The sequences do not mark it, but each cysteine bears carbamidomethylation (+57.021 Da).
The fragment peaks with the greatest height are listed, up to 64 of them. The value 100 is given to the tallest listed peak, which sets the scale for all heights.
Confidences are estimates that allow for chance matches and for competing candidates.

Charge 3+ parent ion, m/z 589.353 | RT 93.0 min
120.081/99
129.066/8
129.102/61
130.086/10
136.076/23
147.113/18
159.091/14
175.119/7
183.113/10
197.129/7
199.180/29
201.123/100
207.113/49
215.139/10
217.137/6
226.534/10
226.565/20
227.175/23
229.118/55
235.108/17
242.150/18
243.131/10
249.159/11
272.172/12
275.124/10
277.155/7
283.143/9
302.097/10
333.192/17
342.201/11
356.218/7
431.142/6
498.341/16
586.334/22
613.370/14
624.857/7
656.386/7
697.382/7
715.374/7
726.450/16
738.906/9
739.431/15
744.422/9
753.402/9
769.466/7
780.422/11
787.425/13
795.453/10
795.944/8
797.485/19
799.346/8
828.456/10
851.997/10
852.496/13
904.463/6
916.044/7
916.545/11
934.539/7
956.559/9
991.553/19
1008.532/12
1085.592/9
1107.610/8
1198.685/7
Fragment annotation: 147.113 = y1+, 333.192 = y2+, 586.334 = y5+, 715.374 = y6+, 828.456 = y7+, 956.559 = y8+, 1085.592 = y9+, 1198.685 = y10+, 656.386 = y11++, 769.466 = y13++, 229.118 = b2+, 342.201 = b3+, 129.102 = y1-H2O+, 130.086 = y1-NH3+, 201.123 = a2+, 356.218 = internal ELL, 159.091 = W immonium
Rank 1: VELLLLEKIEPGVWK
Confidence: firm
Mods: none | Calculated monoisotopic mass: 1765.0390 Da | Cleavages seen: 11 of 14 | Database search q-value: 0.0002 | Species: Fervidobacterium pennivorans | Order taken from the database: V1-E2, P11-V13

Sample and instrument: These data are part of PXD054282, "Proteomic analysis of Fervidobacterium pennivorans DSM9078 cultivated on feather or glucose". Taxonomy: Fervidobacterium pennivorans DSM 9078. Recorded for this sample: strain: DSM 9078; genome: CP003260. The peptides result from digestion with trypsin. Spectra from Orbitrap Exploris 480.